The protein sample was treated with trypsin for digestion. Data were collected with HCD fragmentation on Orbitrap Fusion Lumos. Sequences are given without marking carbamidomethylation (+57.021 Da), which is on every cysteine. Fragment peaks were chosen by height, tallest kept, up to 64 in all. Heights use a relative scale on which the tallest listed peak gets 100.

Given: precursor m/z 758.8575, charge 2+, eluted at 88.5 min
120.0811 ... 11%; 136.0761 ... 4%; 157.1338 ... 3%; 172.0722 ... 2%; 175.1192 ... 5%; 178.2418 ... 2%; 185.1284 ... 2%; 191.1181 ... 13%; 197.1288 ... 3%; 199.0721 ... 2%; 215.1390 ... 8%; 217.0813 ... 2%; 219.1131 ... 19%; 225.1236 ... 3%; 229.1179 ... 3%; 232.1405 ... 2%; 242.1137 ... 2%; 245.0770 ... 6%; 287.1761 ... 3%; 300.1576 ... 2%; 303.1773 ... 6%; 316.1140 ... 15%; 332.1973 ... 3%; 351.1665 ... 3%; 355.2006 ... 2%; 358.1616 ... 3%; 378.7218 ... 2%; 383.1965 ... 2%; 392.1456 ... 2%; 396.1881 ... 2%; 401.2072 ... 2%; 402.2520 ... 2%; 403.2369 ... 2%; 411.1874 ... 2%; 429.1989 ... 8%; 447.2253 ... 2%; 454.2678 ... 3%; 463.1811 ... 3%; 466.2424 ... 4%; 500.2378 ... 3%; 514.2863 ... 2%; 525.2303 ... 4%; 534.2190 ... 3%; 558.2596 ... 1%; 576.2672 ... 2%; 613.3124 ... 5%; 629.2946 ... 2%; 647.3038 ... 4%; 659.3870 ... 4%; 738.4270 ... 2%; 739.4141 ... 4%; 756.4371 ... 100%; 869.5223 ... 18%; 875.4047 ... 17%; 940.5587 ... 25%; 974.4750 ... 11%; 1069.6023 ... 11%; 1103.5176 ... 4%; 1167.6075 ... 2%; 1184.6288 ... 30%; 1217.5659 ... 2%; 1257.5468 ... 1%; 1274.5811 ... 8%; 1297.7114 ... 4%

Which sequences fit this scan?
1. ELGNEVDFFYGAR	0.99

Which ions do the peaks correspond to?
120.0811 -> immonium F | 136.0761 -> immonium Y | 175.1192 -> y1 | 215.1390 -> a2 | 225.1236 -> b2-H2O | 300.1576 -> b3 | 303.1773 -> y3 | 396.1881 -> b4-H2O | 429.1989 -> y7-H2O^2 | 466.2424 -> y4 | 525.2303 -> b5-H2O | 613.3124 -> y5 | 875.4047 -> y7 | 974.4750 -> y8 | 1103.5176 -> y9 | 1217.5659 -> y10 | 1257.5468 -> y11-NH3 | 1274.5811 -> y11
Probable co-eluting peptide: FAIDEALPGSLVAGR, 2+, precursor 758.41. Ions: 219.1131 -> b2 | 232.1405 -> y2 | 332.1973 -> b3 | 447.2253 -> b4 | 576.2672 -> b5 | 647.3038 -> b6 | 659.3870 -> y7 | 756.4371 -> y8 | 869.5223 -> y9 | 940.5587 -> y10 | 1069.6023 -> y11 | 1184.6288 -> y12 | 1297.7114 -> y13